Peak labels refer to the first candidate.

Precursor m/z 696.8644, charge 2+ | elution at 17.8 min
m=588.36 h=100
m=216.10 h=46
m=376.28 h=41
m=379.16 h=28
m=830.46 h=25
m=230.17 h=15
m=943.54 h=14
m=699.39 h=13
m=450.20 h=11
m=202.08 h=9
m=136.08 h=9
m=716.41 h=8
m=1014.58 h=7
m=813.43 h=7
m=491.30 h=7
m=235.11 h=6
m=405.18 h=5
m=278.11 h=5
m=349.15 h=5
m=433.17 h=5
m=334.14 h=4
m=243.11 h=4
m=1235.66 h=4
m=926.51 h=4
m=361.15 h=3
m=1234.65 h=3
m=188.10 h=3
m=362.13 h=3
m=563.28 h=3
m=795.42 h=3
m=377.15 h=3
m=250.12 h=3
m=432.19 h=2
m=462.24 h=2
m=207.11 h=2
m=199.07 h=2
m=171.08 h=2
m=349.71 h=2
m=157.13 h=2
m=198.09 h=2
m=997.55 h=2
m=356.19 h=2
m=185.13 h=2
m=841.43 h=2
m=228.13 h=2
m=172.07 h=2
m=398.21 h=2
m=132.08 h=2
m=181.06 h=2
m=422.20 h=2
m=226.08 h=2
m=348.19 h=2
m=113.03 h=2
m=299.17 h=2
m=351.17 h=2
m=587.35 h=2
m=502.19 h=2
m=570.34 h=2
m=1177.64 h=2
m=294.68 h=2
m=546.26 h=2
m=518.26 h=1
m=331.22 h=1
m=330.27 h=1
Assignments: y1 = 376.28, y2 = 491.30, y3 = 588.36, y4 = 716.41, y5 = 830.46, y6 = 943.54, y7 = 1014.58, y8 = 1177.64, b2 = 216.10, b3 = 379.16, b4 = 450.20, b5 = 563.28, y3-H2O = 570.34, y4-NH3 = 699.39, y5-NH3 = 813.43, y6-NH3 = 926.51, y7-NH3 = 997.55, b2-H2O = 198.09, b2-NH3 = 199.07, b3-H2O = 361.15, b3-NH3 = 362.13, b4-H2O = 432.19, b4-NH3 = 433.17, b5-NH3 = 546.26, a2 = 188.10, a3 = 351.17, a4 = 422.20, int. AL-CO = 157.13, int. AL = 185.13, int. YA-CO = 207.11, int. LN = 228.13, int. YA = 235.11, int. NQ = 243.11, int. NY-CO = 250.12, int. NY = 278.11, int. ALN = 299.17, int. YAL = 348.19, int. NYA = 349.15, int. LNQ = 356.19, int. NYAL = 462.24, Y immonium = 136.08, tag ion = 230.17
Best hit: TNYALNQPDK(tmt) (prob. 90%)
Mods: a TMT 6/10/11-plex tag on K10
Mass error: -7.6 ppm
Explained intensity: 88%
Bonds covered: 8 of 9

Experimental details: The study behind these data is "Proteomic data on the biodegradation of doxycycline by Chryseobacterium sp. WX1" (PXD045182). The sample was taken from Chryseobacterium sp. P567. Sample details: strain: WX1; material: cells; time: 24 h; medium: doxycycline degradation medium. Enzymatic digestion was performed using trypsin. MS/MS on Orbitrap Exploris 480, fragmentation by HCD.